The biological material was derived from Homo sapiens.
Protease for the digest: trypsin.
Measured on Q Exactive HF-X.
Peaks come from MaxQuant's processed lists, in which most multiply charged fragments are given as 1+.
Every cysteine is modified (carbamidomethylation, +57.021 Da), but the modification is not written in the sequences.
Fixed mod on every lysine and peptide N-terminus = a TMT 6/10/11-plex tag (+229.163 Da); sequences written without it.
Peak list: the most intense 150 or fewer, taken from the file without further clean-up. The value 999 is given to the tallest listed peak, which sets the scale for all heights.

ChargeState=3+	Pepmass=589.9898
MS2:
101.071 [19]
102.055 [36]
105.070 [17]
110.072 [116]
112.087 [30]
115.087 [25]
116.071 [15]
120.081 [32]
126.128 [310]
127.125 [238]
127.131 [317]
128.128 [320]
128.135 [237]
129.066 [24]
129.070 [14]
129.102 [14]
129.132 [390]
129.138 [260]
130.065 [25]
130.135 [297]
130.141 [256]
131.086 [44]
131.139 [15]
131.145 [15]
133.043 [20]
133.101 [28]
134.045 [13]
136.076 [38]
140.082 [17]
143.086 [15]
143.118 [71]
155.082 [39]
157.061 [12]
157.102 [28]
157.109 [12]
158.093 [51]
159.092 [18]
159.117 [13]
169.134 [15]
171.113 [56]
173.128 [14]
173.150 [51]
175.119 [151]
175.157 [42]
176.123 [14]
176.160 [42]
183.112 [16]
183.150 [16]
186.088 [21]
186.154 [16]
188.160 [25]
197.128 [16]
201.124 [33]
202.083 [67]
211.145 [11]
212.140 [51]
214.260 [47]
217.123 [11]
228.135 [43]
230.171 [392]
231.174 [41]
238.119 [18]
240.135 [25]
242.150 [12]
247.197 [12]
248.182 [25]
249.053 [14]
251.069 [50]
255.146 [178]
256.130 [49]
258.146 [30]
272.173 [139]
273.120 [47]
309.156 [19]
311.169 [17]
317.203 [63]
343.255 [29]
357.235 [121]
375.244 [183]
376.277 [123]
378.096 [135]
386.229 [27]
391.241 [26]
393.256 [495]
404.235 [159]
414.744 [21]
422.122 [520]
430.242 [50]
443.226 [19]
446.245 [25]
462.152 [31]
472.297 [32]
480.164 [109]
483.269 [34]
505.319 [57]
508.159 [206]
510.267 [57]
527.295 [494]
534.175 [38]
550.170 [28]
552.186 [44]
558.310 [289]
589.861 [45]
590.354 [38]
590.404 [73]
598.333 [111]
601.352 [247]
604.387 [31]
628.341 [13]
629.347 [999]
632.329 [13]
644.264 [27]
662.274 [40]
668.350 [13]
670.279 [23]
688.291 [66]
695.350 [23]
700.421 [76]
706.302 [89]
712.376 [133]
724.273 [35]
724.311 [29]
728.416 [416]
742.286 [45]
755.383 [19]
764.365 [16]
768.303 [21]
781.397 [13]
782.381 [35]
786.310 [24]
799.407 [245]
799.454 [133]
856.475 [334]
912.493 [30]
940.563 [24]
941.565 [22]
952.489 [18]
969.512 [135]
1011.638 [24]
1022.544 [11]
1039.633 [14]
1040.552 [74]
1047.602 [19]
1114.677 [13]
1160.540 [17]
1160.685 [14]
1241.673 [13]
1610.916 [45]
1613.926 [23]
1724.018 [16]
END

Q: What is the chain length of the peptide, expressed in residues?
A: It contains 17 residues.

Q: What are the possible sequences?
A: SSPGAVAGLSNAPGTPR (confident, 99%)

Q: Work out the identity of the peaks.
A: 629.347: b(5); 527.295: y(5); 728.416: b(6); 230.171: intact tag; 129.132: tag reporter; 856.475: b(8); 128.128: tag reporter; 127.131: tag reporter; 126.128: tag reporter; 130.135: tag reporter; 558.310: b(4); 129.138: tag reporter; 130.141: tag reporter; 601.352: a(5); 799.407: y(8); 127.125: tag reporter; 128.135: tag reporter; 255.146: y(2)-NH3; 404.235: b(2); 175.119: y(1); 272.173: y(2); 969.512: y(10); 799.454: b(7); 712.376: y(7); 598.333: y(6); 700.421: a(6); 1040.552: y(11); 143.118: internal AV-CO; 202.083: internal SN; 317.203: b(1); 510.267: y(5)-NH3; 171.113: internal AV; 158.093: y(1)-NH3; 430.242: y(4); 256.130: internal PGT; 273.120: internal SNA; 228.135: internal GAV; 231.174: intact tag isotope; 155.082: internal PG; 782.381: y(8)-NH3; 201.124: internal LS; 112.087: immonium R-NH3; 258.146: internal GLS; 912.493: y(9); 386.229: b(2)-H2O; 240.135: internal GLS-H2O; 129.066: internal GA; 695.350: y(7)-NH3; 186.088: internal NA; 101.071: internal GA-CO; 952.489: y(10)-NH3; 238.119: internal PGT-H2O; 183.112: internal LS-H2O; 131.139: tag reporter; 131.145: tag reporter; 173.128: internal LS-CO; 176.123: y(1) isotope; 1241.673: b(12); 781.397: y(8)-H2O; 157.109: y(1)-H2O; 242.150: internal AVA; 1022.544: y(11)-H2O